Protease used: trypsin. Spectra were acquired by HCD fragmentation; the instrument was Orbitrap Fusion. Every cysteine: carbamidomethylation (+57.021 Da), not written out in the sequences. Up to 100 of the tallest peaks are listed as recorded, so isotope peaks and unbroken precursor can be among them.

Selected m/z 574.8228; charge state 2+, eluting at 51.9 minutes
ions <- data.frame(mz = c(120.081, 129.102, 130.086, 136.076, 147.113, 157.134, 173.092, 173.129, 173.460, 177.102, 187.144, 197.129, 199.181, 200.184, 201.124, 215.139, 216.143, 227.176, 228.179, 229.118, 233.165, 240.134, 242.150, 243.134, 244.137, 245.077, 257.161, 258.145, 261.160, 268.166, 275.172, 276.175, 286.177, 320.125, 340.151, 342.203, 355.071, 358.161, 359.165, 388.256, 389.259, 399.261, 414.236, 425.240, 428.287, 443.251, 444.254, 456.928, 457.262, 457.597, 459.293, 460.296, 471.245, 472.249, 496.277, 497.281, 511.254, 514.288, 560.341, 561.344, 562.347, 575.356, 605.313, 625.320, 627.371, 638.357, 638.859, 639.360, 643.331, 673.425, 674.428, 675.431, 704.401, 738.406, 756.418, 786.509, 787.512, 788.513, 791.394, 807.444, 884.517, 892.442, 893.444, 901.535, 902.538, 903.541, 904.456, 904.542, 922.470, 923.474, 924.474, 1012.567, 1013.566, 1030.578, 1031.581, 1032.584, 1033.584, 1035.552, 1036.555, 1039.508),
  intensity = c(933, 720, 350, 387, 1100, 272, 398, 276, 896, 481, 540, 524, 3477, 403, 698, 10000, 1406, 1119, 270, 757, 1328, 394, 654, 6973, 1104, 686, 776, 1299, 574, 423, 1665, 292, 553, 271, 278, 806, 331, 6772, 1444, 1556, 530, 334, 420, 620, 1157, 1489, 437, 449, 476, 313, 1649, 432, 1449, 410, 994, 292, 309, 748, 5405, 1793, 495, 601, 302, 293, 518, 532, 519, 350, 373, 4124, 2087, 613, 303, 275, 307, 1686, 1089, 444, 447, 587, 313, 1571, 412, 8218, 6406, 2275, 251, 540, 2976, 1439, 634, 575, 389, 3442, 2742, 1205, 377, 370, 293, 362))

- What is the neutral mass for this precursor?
  Neutral mass = 2 × (m/z − 1.00728) = 1147.631 Da.

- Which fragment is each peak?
  147.113 [y1], 428.287 [y4], 807.444 [y7], 922.470 [y8], 1035.552 [y9], 227.176 [b2], 342.203 [b3], 443.251 [b4], 129.102 [y1-H2O], 130.086 [y1-NH3], 201.124 [y2-NH3], 904.456 [y8-H2O], 425.240 [b4-H2O], 199.181 [a2], 120.081 [immonium F], 200.184 [a2 13C], 228.179 [b2 13C], 444.254 [b4 13C], 923.474 [y8 13C], 924.474 [y8 13C2], 1036.555 [y9 13C]

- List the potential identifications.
  #1 IIDTMFPIAK [0.99]

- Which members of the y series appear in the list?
  y1, y4, y7, y8 and y9.